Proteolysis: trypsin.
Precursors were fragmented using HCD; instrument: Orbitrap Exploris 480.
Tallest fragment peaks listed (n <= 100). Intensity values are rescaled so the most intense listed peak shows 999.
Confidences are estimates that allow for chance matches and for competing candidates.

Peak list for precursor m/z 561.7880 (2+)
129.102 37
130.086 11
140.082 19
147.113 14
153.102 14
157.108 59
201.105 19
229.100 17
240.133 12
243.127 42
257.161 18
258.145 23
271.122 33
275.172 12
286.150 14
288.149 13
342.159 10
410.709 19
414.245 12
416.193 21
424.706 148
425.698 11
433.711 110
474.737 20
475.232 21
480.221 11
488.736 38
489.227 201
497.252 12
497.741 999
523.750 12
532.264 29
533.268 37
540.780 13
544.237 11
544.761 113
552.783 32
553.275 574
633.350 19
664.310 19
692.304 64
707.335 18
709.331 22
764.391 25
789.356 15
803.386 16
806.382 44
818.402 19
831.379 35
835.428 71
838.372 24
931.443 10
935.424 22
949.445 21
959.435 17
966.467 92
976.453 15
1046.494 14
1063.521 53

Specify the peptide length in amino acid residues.
The peptide is 9 residues long.

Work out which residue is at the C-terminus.
It is lysine (K).

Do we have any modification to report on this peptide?
No reportable modification.

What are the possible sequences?
1. RMAMAMRQK | secure

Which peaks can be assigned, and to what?
129.10 [y1-H2O], 130.09 [y1-NH3], 147.11 [y1], 257.16 [y2-H2O], 258.15 [y2-NH3], 271.12 [b2-NH3], 275.17 [y2], 288.15 [b2], 342.16 [b3-NH3], 414.25 [y3-NH3], 416.19 [b7-NH3^2+], 424.71 [b7^2+], 480.22 [b8-NH3^2+], 488.74 [b8^2+], 544.24 [b5-NH3], 552.78 [precursor-H2O^2+], 553.28 [precursor-NH3^2+], 633.35 [y5], 664.31 [a6], 692.30 [b6], 764.39 [y6], 818.40 [y7-NH3], 831.38 [b7-NH3], 835.43 [y7], 949.45 [y8-NH3], 959.44 [b8-NH3], 966.47 [y8]

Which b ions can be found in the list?
b2, b6, b7 and b8.

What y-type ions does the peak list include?
y1, y2, y5, y6, y7 and y8.

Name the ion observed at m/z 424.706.
The signal at m/z 424.706 corresponds to b7^2+, namely the first 7 residues (RMAMAMR), charge 2+.

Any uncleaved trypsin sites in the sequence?
Missed after R1 and R7; count 2.